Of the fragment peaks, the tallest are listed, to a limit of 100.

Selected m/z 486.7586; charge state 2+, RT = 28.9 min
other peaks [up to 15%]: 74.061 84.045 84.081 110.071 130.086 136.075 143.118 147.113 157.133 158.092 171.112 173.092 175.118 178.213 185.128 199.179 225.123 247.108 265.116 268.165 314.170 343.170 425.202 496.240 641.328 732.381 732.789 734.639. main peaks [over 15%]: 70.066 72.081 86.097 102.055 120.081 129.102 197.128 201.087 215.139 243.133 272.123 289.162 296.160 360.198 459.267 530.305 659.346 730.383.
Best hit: ELAEAVAGGR [0.99]
Elemental formula: C40H69N13O15
Monoisotopic mass: 971.5036 Da
Precursor mass error: -1.0 ppm
Bond coverage: 7 of 9
Protein match: SUMO-activating enzyme subunit 2 (UBA2, Q9UBT2)
Observed mass: 971.503 Da
Fragment assignments:
ion	m/z
immonium V	72.081
immonium E-H2O	84.045
immonium L/I	86.097
a1	102.055
int(AV-CO)	143.118
int(LA-CO)	157.133
y1-NH3	158.092
int(AV)	171.112
int(AE-CO)	173.092
y1	175.118
int(LA)	185.128
int(AE)	201.087
a2	215.139
b2-H2O	225.123
b2	243.133
int(AEA)	272.123
y3	289.162
b3-H2O	296.160
b3	314.170
y4-NH3	343.170
y4	360.198
b4-H2O	425.202
y5	459.267
b5-H2O	496.240
y6	530.305
y7	659.346
y8	730.383

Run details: Organism(s): Homo sapiens. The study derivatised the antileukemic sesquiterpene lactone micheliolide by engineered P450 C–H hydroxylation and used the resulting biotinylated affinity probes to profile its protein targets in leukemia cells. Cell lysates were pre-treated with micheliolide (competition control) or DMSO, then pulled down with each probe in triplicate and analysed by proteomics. Sample conditions: strain: M9-ENL1; material: cell lysate; extract: neutravidin pull-down with biotinylated micheliolide probe. Digestion enzyme: trypsin. Measured on Q Exactive Plus (HCD).